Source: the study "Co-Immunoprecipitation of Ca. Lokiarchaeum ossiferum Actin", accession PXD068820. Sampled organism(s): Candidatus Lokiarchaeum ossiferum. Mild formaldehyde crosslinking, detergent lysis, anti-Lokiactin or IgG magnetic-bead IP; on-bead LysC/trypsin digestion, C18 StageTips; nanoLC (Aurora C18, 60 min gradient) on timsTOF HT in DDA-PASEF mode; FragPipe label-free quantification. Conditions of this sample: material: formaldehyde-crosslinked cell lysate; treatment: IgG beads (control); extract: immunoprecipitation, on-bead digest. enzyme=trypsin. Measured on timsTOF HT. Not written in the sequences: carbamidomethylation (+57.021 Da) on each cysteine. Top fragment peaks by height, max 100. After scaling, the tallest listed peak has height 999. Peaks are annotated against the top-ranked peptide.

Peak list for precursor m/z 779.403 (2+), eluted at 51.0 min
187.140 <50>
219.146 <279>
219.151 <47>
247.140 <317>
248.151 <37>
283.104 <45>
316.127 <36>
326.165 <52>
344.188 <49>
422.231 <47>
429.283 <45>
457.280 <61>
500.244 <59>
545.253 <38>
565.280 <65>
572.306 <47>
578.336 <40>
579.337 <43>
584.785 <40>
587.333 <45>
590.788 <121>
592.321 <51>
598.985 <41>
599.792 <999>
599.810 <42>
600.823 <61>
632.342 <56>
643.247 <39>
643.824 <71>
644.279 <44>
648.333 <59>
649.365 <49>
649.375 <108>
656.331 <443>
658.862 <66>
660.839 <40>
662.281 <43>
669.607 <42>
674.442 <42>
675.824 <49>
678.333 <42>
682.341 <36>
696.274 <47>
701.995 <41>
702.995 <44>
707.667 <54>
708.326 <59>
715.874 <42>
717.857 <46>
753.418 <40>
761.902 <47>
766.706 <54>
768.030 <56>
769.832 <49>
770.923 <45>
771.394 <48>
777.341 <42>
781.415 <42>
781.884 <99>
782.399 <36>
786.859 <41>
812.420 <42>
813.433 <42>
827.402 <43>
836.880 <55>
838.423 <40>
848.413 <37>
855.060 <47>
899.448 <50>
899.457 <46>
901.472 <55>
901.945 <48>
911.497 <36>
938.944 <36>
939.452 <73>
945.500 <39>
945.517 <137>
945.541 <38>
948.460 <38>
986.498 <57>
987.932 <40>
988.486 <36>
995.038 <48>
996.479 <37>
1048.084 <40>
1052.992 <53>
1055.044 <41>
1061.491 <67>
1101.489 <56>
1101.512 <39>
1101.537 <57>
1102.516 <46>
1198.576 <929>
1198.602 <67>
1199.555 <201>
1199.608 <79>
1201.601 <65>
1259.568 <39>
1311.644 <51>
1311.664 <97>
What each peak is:
- y_5, 578.336
- y_6, 649.365
- y_7, 812.420
- y_8, 899.457
- y_9, 986.498
- y_10, 1101.512
- y_11, 1198.576
- y_11^2+, 599.792
- y_12, 1311.664
- y_12^2+, 656.331
- b_2, 247.140
- b_4, 457.280
- b_5, 572.306
- y_6-NH3, 632.342
- y_11-H2O^2+, 590.788
- a_2, 219.151
- a_4, 429.283
- y_10 isotope, 1102.516
Suggested sequence: FVIPDSSYAGVFQK (near certain)
Modifications: none; Monoisotopic mass: 1556.7875 Da; Intensity explained: 44%; Bond coverage: 8 of 13; Organism: Candidatus Lokiarchaeum; Order not shown by the fragments: F1-V2, G10-K14